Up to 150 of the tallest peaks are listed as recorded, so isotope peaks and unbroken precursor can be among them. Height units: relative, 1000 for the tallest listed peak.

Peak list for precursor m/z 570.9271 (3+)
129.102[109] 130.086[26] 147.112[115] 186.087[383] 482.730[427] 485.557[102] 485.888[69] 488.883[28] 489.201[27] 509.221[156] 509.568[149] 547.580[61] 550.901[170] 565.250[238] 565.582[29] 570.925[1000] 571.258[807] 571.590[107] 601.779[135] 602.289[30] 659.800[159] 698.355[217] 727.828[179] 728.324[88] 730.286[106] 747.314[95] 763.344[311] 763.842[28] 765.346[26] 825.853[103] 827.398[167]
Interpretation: ANAHDTHHEGNHGSVK (prob. 0.90)
Modified residues: none
Chemical formula: C69H103N27O25
Calculated mass: 1709.7618 Da
Explained intensity: 84%
Backbone bonds with an ion: 7 of 15
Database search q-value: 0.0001
Protein: Cytochrome bo(3) ubiquinol oxidase subunit 4 (cyoD, Q9WWR4)
Residues the ladder does not order: A1-N2, H4-D5, T6-H7, G10-V15
Fragment annotation: 570.93 parent³⁺, 571.26 parent³⁺ M+1, 482.73 y9²⁺, 186.09 b2, 763.34 y14²⁺, 565.25 parent-NH3³⁺, 698.36 y7, 727.83 y13²⁺, 827.40 y8, 601.78 y11²⁺, 147.11 y1, 129.10 y1-H2O, 571.59 parent³⁺ M+2, 730.29 b7-NH3, 485.56 y13³⁺, 747.31 b7, 728.32 y13²⁺ M+1, 485.89 y13³⁺ M+1, 565.58 parent-NH3³⁺ M+1, 763.84 y14²⁺ M+1, 130.09 y1-NH3

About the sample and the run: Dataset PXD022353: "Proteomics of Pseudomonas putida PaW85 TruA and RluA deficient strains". The sample derives from Pseudomonas putida KT2440. Recorded for this sample: strain: PaW85 (KT2440 isogenic); material: whole cells; genotype: rluA deletion; medium: M9 glucose + casamino acids; time: mid-log phase. Proteins were digested with trypsin. Instrument = LTQ Orbitrap XL.